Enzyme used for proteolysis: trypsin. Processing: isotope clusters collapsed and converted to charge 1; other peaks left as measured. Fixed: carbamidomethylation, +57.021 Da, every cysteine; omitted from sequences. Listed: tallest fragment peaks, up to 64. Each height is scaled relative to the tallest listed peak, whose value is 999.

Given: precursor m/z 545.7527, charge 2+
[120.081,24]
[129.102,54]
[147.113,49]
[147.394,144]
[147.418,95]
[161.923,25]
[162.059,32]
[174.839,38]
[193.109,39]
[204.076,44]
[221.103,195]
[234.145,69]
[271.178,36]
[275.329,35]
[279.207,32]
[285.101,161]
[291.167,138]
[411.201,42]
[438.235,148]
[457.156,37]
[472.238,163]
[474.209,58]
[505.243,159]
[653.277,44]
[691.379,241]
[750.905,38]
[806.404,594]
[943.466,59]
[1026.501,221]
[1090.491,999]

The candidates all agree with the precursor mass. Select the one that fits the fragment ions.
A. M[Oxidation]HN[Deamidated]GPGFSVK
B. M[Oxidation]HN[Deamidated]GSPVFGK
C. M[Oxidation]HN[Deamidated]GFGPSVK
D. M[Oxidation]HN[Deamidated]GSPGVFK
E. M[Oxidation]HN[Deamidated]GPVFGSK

The answer is E. Matches among the b and y ions: 7 for A, 7 for B, 7 for C, 7 for D and 11 for E.

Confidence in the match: almost certain
Peak labels: 147.113 (y1); 234.145 (y2); 291.167 (y3); 438.235 (y4); 691.379 (y7); 806.404 (y8); 943.466 (y9); 472.238 (y9^2+); 285.101 (b2); 457.156 (b4); 653.277 (b6); 129.102 (y1-18); 221.103 (b2-64); 120.081 (imm. F)